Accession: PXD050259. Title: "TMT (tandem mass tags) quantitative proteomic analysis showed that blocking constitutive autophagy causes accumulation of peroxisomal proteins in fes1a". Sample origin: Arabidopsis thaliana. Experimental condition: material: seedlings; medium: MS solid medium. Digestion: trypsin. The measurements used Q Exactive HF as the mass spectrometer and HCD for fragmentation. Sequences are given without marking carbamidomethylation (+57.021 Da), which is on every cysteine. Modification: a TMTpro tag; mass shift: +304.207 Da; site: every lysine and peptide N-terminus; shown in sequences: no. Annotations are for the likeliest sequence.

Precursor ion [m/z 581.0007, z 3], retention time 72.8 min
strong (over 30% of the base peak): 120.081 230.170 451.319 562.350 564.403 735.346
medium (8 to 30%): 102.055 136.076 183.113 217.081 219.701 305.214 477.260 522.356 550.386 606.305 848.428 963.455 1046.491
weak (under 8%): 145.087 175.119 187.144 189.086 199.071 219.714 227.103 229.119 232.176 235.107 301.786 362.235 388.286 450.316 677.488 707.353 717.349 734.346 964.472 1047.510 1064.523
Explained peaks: 451.319: y1, 564.403: y2, 677.488: y3, 362.235: b1, 477.260: b2, 606.305: b3, 735.346: b4, 848.428: b5, 963.455: b6, 1046.491: b7-H2O, 707.353: a4, 189.086: int. DT-CO, 199.071: int. DT-H2O, 217.081: int. DT, 229.119: int. LD, 102.055: Imm-E, 305.214: tag ion
Proposed sequence: GDEELDTLIK, probability 99%
Modifications: only the fixed ones
Elemental formula: C64[13C]14H131N13[15N]4O26
Monoisotopic mass: 1739.9802 Da
Precursor error: +0.0 ppm
Explained intensity: 58%
Cleavages seen: 9 of 9
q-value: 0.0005
Residues whose order the peaks leave open: none